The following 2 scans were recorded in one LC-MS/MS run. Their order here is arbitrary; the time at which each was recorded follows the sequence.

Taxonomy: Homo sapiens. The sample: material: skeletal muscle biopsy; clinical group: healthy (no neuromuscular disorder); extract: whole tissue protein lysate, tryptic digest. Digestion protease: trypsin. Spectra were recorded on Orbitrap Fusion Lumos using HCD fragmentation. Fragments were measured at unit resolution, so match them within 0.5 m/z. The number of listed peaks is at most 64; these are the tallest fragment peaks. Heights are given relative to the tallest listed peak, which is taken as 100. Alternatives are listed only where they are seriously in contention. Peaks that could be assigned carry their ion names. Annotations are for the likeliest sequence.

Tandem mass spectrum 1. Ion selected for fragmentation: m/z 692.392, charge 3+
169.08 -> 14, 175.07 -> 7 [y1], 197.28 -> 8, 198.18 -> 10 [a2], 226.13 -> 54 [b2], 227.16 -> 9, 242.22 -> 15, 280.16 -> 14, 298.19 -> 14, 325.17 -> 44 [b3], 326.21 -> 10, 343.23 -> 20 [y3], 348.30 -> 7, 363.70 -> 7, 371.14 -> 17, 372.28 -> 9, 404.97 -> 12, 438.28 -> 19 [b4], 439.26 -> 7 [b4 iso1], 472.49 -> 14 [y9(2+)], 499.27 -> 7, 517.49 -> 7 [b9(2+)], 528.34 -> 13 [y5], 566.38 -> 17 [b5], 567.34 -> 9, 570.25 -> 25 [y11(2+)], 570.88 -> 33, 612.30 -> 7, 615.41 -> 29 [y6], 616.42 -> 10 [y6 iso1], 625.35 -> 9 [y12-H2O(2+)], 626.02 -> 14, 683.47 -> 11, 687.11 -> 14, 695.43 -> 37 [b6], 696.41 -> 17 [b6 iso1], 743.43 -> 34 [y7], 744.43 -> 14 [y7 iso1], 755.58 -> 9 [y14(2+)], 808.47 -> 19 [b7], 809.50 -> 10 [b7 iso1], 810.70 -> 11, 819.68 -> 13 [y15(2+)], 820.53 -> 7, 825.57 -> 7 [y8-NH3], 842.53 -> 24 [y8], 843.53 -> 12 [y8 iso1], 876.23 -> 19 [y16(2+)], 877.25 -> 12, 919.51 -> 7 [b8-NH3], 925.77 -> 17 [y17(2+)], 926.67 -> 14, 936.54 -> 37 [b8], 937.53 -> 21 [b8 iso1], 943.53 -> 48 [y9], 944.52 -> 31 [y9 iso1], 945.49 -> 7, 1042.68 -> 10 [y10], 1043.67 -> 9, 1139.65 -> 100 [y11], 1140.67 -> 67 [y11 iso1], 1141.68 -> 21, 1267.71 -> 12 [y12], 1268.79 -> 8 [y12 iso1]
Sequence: PQVLQELQPVTVQSGKPAR (99%)
Recorded at 42.7 min

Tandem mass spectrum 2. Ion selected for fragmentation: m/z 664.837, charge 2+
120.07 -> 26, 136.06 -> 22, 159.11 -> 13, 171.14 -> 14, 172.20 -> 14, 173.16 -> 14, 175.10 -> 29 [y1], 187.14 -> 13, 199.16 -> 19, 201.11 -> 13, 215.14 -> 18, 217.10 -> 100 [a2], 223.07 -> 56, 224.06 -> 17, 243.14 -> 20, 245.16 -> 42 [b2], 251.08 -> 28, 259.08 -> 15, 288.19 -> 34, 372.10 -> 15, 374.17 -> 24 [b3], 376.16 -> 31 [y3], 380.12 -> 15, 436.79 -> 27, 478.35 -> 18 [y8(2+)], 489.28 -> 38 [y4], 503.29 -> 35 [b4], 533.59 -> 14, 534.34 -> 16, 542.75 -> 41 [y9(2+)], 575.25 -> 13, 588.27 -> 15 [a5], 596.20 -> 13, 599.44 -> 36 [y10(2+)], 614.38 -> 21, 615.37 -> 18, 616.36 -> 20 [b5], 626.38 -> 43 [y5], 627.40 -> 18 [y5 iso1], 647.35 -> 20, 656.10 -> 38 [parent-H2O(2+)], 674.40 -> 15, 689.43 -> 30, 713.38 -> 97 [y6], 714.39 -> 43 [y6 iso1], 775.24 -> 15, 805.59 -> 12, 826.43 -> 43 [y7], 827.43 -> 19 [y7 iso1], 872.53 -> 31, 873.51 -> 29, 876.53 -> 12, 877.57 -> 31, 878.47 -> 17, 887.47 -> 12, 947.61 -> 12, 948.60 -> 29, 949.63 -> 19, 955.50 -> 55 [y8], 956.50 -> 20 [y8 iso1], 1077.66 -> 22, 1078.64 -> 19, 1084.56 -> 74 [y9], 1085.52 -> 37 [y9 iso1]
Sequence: MLEELSHLSNR (99%)
Recorded at 65.2 min